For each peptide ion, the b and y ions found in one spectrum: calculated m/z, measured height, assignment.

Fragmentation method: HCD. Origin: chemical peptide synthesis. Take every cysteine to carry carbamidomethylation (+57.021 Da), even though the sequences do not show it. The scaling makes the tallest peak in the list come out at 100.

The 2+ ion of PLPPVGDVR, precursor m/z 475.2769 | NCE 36
175.12 / 9.00 = y1
211.14 / 13.00 = b2
274.19 / 100.00 = y2
321.68 / 37.01 = y6++
370.21 / 34.01 = y7++
446.24 / 17.00 = y4
545.30 / 18.99 = y5
642.36 / 73.00 = y6
739.41 / 48.00 = y7
852.49 / 2.00 = y8

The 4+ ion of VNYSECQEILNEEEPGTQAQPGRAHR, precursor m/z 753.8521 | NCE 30
175.12 / 11.00 = y1
214.12 / 16.00 = b2
347.20 / 3.00 = y6++
377.18 / 5.00 = b3
425.89 / 15.00 = y12+++
446.75 / 3.00 = y8++
510.78 / 3.00 = y9++
561.30 / 3.00 = y10++
589.81 / 7.00 = y11++
593.26 / 4.00 = b5
638.34 / 100.00 = y12++
702.86 / 26.00 = y13++
753.29 / 2.00 = b6
754.04 / 6.00 = y20+++
767.38 / 33.01 = y14++
831.90 / 16.00 = y15++
888.92 / 38.99 = y16++
945.46 / 18.99 = y17++
1002.01 / 4.00 = y18++
1010.39 / 14.00 = b8
1066.53 / 2.00 = y19++
1123.47 / 6.00 = b9
1236.56 / 2.00 = b10

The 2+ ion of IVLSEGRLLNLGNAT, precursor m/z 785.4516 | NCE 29
120.07 / 5.00 = y1
191.10 / 12.00 = y2
213.16 / 100.00 = b2
305.15 / 4.00 = y3
326.24 / 15.00 = b3
362.17 / 6.00 = y4
413.28 / 5.00 = b4
475.25 / 7.00 = y5
491.31 / 2.00 = b9++
542.32 / 2.00 = b5
548.33 / 10.00 = b10++
589.29 / 8.00 = y6
604.87 / 4.00 = b11++
633.38 / 4.00 = b12++
679.38 / 2.00 = y13++
690.40 / 5.00 = b13++
702.38 / 2.00 = y7
725.92 / 21.00 = b14++
755.44 / 11.00 = b7
868.53 / 11.00 = b8
971.56 / 2.00 = y9
981.61 / 33.01 = b9
1028.58 / 13.00 = y10
1095.65 / 29.00 = b10
1157.63 / 8.00 = y11
1208.74 / 23.00 = b11
1244.66 / 22.00 = y12
1265.76 / 16.00 = b12
1357.74 / 29.00 = y13
1379.80 / 7.00 = b13
1456.81 / 2.00 = y14

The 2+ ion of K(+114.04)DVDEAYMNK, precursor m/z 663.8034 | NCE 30
147.11 / 35.01 = y1
261.16 / 83.01 = y2
358.17 / 43.99 = b2
392.20 / 70.02 = y3
457.24 / 36.01 = b3
555.26 / 42.99 = y4
572.27 / 14.00 = b4
626.30 / 42.99 = y5
701.31 / 16.00 = b5
755.34 / 38.99 = y6
772.35 / 36.01 = b6
870.37 / 87.01 = y7
935.41 / 45.00 = b7
969.43 / 100.00 = y8
1066.45 / 30.00 = b8
1084.46 / 72.02 = y9
1180.49 / 6.00 = b9